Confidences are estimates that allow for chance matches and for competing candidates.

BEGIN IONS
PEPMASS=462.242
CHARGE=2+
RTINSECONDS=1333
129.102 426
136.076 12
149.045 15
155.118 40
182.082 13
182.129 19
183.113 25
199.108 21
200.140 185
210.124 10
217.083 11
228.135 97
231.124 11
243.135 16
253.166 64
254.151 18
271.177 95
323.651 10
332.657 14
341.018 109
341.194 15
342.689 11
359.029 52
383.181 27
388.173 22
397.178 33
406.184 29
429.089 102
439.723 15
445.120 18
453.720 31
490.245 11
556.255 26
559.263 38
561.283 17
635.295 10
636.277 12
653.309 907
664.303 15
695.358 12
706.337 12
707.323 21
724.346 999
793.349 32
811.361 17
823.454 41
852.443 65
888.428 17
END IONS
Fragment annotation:
- 724.346: y6
- 653.309: y5
- 200.140: b2
- 228.135: b5^2+
- 271.177: b3
- 852.443: y7
- 253.166: b3-H2O
- 556.255: y4
- 183.113: b2-NH3
- 707.323: y6-NH3
- 182.129: b2-H2O
- 254.151: b3-NH3
- 341.194: int PSR
- 182.082: y1
- 136.076: imm. Y
- 636.277: y5-NH3
- 706.337: y6-H2O
- 635.295: y5-H2O
Putative peptide: AKAPSRMY
Confidence in the match: 99%
Runners-up: none close
Calculated monoisotopic mass: 922.4695 Da
Explained intensity: 68%
Bond coverage: 6 of 7
From protein: Echinoderm microtubule-associated protein-like 3 (EML3, Q32P44)
Protein positions: 828-835
Neutral mass: 922.469 Da

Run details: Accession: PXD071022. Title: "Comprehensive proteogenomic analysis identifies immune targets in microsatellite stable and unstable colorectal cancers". Species of origin: Homo sapiens. Keep in mind that nobody digested this sample with a protease before measuring it. Measurements were performed with Orbitrap Ascend as the instrument.